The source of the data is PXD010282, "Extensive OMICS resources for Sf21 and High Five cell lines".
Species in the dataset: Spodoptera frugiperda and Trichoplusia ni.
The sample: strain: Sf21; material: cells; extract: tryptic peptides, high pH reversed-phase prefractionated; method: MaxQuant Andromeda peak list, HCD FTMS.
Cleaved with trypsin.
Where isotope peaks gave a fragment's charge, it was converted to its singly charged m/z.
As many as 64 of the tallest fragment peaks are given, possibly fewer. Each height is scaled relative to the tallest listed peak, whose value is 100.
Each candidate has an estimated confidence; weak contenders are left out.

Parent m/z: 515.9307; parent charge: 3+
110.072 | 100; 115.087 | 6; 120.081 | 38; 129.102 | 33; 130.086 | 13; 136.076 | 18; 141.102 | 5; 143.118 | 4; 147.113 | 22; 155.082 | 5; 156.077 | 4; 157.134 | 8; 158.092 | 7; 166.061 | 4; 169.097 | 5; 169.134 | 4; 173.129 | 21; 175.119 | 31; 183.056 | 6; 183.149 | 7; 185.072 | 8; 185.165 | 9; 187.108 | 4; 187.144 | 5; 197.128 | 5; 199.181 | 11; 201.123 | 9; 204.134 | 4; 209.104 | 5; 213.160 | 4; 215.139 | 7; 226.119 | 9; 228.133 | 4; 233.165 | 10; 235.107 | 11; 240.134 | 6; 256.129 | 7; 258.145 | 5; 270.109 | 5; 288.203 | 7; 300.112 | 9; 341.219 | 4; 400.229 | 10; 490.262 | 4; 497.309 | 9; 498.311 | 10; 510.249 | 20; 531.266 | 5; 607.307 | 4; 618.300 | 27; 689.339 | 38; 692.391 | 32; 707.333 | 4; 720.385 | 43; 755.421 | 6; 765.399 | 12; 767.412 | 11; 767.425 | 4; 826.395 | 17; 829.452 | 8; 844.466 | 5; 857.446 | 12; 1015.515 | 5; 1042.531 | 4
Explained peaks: 110.072: immonium H, 158.092: y1-NH3, 175.119: y1, 209.104: internal HA, 226.119: internal PQ, 300.112: b2, 400.229: y3, 510.249: b4, 531.266: y4, 607.307: b5, 618.300: y5, 689.339: y6, 692.391: a6, 720.385: b6, 826.395: y7, 829.452: a7, 857.446: b7, 1015.515: b9
Best hit: C(+39.99)RPLPLHASMPQR
Confidence: 0.75